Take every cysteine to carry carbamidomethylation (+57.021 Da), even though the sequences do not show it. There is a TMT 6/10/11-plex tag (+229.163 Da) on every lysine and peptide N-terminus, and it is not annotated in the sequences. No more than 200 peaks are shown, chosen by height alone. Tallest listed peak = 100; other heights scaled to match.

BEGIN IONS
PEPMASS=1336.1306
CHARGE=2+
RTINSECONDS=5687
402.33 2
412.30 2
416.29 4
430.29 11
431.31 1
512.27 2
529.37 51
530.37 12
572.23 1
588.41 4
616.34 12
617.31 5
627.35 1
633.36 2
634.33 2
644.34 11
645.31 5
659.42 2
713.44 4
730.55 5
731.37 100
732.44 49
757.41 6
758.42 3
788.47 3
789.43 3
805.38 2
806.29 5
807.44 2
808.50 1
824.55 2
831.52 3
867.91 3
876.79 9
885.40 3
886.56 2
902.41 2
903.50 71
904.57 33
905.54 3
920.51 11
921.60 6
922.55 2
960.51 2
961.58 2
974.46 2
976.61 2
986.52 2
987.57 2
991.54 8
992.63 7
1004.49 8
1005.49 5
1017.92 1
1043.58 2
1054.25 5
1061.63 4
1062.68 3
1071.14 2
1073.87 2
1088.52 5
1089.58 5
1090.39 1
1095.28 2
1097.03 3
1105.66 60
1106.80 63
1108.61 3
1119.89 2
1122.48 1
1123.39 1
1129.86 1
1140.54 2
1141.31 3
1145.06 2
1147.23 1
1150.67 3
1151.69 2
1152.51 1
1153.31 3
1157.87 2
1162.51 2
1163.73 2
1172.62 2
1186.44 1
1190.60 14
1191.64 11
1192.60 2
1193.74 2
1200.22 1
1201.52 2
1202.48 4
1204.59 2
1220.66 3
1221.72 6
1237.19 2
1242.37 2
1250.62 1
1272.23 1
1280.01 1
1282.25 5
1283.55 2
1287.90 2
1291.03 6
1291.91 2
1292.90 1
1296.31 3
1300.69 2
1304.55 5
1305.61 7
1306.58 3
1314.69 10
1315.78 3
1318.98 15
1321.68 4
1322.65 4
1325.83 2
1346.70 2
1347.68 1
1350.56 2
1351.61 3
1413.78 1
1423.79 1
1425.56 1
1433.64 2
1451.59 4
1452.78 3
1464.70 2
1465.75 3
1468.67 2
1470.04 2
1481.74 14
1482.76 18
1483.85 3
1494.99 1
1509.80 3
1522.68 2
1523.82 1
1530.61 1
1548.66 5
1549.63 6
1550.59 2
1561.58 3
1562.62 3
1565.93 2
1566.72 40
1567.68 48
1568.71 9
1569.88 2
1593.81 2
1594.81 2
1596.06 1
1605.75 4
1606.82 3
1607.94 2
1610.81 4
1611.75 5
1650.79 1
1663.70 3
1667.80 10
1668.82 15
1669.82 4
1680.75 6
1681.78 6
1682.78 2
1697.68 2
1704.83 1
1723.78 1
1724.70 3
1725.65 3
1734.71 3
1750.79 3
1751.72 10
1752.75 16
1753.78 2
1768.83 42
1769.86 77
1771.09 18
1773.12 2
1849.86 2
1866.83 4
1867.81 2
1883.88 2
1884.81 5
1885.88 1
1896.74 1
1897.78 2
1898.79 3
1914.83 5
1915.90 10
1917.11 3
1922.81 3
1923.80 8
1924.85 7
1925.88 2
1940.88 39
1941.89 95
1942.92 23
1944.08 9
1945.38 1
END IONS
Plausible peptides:
1) SLWN(deam)GDTGECTDNAYIDIQLR, probability 0.98
Mods: deamidation on N4; Mass error: +1.2 ppm; Protein match: Kininogen-1 (KNG1, P01042); Residues: 220-240; Protein's organism: Homo sapiens; Observed mass: 2670.247 Da; Order not shown by the fragments: S1-L2, Q19-R21
Identified fragments:
402.33,a2
412.30,b2-H2O
416.29,y3
430.29,b2
431.31,b2 M+1
529.37,y4
530.37,y4 M+1
588.41,a3
616.34,b3
617.31,b3 M+1
644.34,y5
645.31,y5 M+1
713.44,b4-H2O
731.37,b4
732.44,b4 M+1
757.41,y6
758.42,y6 M+1
788.47,b5
903.50,b6
904.57,b6 M+1
920.51,y7
921.60,y7 M+1
976.61,a7
986.52,b7-H2O
991.54,y8
992.63,y8 M+1
1004.49,b7
1005.49,b7 M+1
1043.58,b8-H2O
1061.63,b8
1062.68,b8 M+1
1105.66,y9
1162.51,a9
1190.60,b9
1191.64,b9 M+1
1220.66,y10
1321.68,y11
1350.56,b10
1451.59,b11
1452.78,b11 M+1
1481.74,y12
1548.66,b12-H2O
1549.63,b12-NH3
1550.59,b12-NH3 M+1
1566.72,b12
1567.68,b12 M+1
1610.81,y13
1663.70,b13-NH3
1667.80,y14
1680.75,b13
1681.78,b13 M+1
1734.71,b14-NH3
1750.79,y15-H2O
1751.72,b14
1768.83,y15
1866.83,y16-NH3
1867.81,y16-NH3 M+1
1897.78,b15-NH3
1898.79,b15-NH3 M+1
1914.83,b15
1922.81,y17-H2O
1923.80,y17-NH3
1924.85,y17-NH3 M+1
1940.88,y17

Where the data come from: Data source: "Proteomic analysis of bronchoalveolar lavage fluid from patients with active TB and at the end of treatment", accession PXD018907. The sample was obtained from Homo sapiens. Sample details: material: bronchoalveolar lavage fluid supernatant; mixed groups: active TB pretreatment and end of treatment in one TMT set; extract: albumin and IgG depleted, C18 StageTip fractionated peptides; fraction: fraction 3. The proteins underwent trypsin digestion. Spectra were recorded on Orbitrap Fusion Lumos using CID fragmentation. The fragment scans are low resolution (about ±0.5 m/z).